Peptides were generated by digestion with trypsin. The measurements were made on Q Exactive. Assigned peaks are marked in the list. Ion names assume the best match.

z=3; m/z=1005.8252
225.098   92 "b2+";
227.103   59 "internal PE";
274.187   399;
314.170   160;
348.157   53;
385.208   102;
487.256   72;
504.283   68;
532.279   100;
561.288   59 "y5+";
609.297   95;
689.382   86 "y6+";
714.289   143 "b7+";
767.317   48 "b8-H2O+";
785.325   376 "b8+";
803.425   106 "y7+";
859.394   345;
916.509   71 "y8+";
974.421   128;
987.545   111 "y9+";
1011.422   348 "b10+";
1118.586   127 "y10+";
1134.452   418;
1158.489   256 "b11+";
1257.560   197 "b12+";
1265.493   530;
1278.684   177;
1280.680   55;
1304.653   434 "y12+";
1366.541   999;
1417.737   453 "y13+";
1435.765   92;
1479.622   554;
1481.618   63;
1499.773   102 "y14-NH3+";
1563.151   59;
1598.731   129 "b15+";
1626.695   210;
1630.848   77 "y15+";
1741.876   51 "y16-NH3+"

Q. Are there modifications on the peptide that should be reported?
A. Nope.

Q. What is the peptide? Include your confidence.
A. HSAMTADAPEFVQNVLGEMALNKGDELK (99%)
Likely interfering peptide: ALEAFLTMC[+57.0215]DSYGYDVR, charge 2, m/z 1005.95; its peaks: y2+ 274.19, b3+ 314.17, b4+ 385.21, b5+ 532.28, y5+ 609.30, y7+ 859.39, y8+ 974.42, y9+ 1134.45, y10+ 1265.49, y11+ 1366.54, y12+ 1479.62, y13+ 1626.70